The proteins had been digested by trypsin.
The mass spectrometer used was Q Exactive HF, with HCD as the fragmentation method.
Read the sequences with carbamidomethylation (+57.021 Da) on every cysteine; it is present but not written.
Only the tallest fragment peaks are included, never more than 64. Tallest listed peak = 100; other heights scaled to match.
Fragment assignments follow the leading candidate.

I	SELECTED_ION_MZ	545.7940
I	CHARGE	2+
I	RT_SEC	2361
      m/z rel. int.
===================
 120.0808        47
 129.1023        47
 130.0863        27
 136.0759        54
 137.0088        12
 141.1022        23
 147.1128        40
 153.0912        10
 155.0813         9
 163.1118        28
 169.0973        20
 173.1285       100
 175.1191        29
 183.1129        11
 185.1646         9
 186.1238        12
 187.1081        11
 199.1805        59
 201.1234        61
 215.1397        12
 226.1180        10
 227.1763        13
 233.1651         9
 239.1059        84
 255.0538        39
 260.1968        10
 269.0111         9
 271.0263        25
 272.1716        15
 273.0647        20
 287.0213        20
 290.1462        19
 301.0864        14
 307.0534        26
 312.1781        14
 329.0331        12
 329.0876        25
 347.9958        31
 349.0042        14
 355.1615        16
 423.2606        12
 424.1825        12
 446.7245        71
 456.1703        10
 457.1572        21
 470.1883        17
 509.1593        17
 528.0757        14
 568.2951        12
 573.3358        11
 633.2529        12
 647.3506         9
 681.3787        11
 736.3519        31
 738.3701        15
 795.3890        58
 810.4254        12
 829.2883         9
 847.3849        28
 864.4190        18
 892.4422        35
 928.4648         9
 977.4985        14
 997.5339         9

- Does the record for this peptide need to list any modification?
  Negative.

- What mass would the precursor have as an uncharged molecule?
  Neutral mass: 1089.573 Da; formula: (m/z − 1.00728) × 2.

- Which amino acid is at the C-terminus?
  K, lysine.

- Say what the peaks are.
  [(199.1805, "a2"), (129.1023, "y1-H2O"), (147.1128, "y1"), (736.3519, "y6"), (847.3849, "y7-NH3"), (130.0863, "y1-NH3"), (864.4190, "y7"), (977.4985, "y8"), (227.1763, "b2"), (568.2951, "b5-NH3"), (260.1968, "y2")]

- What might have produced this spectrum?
  ILQTEDMLK
Chance of being right: 0.99
Runners-up: none

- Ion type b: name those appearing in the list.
  b2.

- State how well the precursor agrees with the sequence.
  Calculated m/z: 545.7943; error: -0.5 ppm.